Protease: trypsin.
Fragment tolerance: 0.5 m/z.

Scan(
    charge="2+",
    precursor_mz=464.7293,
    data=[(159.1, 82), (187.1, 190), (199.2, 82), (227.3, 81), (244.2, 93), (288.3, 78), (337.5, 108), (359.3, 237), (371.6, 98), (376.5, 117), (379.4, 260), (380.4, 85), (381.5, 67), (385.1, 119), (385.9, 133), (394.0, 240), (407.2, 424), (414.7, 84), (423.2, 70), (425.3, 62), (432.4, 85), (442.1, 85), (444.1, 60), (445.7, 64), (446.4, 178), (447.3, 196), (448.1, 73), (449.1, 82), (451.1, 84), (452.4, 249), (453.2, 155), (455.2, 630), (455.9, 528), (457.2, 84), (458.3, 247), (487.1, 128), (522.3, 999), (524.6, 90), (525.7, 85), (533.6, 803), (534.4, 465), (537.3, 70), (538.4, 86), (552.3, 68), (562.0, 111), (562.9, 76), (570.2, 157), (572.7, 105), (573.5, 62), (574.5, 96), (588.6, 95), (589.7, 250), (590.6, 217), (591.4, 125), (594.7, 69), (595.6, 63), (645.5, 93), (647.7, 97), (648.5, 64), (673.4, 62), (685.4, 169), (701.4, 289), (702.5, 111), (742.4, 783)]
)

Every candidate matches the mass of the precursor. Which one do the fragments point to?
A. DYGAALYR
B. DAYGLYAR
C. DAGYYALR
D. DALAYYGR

The peptide is DAGYYALR (C).

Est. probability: 99%
Explained peaks:
522.3 → y4
742.4 → y6
455.9 → precursor-H2O 2+
407.2 → b4
359.3 → y3
187.1 → b2
685.4 → y5
570.2 → b5
244.2 → b3
159.1 → a2
288.3 → y2
552.3 → b5-H2O